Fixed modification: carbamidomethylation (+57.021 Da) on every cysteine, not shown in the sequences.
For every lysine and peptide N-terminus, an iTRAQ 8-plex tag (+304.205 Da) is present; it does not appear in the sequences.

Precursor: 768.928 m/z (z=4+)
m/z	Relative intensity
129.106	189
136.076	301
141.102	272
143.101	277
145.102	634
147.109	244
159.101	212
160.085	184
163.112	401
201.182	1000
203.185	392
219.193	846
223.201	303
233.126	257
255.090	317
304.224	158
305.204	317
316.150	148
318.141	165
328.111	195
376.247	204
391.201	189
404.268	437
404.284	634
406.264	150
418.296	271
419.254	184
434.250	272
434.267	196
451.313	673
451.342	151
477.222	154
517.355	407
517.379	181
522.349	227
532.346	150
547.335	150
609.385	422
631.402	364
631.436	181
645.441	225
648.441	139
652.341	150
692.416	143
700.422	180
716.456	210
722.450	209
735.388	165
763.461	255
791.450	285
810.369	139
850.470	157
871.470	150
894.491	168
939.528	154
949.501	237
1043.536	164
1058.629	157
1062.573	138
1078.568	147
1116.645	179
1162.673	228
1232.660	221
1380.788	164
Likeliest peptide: VLNCPYGSPSVKPDDLLSAK
Assignment confidence: 90%
Next best: none found
Modifications: only the fixed ones
Theoretical neutral mass: 3071.7093 Da
Explained intensity: 27%
Cleavages seen: 8 of 19
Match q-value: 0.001
Peaks accounted for: 136.076 imm(Y), 318.141 int PYG, 328.111 int PDD, 404.284 b1, 451.313 y1, 517.355 b2, 522.349 y2, 609.385 y3, 631.402 b3, 716.456 int PSVK, 791.450 b4, 871.470 b5-NH3, 1162.673 y8, 1232.660 b17(2+)

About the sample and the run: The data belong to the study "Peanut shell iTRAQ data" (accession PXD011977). The specimen is from Arachis hypogaea. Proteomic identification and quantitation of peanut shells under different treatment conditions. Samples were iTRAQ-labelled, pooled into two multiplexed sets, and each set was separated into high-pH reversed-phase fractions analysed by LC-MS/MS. Recorded for this sample: run type: fraction series; material: shell; extract: high-pH reversed-phase peptide fraction; itraq channels: mixed treatment conditions. enzyme=trypsin. The spectra were recorded on TripleTOF 5600.